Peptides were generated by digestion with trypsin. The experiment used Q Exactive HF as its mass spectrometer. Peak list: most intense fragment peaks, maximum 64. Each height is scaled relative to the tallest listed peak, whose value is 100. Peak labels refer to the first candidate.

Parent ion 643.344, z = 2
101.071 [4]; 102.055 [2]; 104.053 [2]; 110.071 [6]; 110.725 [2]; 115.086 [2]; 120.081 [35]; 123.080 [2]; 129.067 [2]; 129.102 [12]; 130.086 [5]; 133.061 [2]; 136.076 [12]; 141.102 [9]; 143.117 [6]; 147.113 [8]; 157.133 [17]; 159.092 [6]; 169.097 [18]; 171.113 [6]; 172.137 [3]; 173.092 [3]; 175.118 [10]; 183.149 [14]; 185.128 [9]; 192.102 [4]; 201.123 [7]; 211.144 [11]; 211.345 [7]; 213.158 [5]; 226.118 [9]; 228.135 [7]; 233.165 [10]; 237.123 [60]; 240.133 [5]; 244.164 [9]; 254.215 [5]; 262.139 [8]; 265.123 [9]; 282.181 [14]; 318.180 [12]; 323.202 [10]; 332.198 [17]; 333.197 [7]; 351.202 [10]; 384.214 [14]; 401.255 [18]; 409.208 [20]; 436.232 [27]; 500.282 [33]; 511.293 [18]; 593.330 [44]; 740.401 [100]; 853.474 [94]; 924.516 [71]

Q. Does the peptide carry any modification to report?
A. No.

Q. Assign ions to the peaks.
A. y1 +K 147.113, y2 +D 262.139, y3 +F 409.208, y5 +AL 593.330, y6 +F 740.401, y7 +I 853.474, y8 +A 924.516, y9^2 +P 511.293, b2 +TY 265.123, y1-H2O 129.102, y1-NH3 130.086, a2 237.123, int. PA-CO 141.102, int. AI-CO 157.133, int. PA 169.097, int. AI 185.128, int. PAI 282.181, int. AIF 332.198, imm(F) 120.081, imm(Y) 136.076

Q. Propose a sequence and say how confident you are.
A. TYPAIFALFDK
Conf.: high, 99%

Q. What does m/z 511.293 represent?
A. You are looking at y9^2 at m/z 511.293, which corresponds to the last 9 residues (PAIFALFDK), charge 2+.

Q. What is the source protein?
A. Glucose-6-phosphate 1-dehydrogenase (PPAR00522_LOCUS2443, A0A7S0ULJ0, Polytomella parva), residues 221 to 231; it is shared, with other genes numbering 1.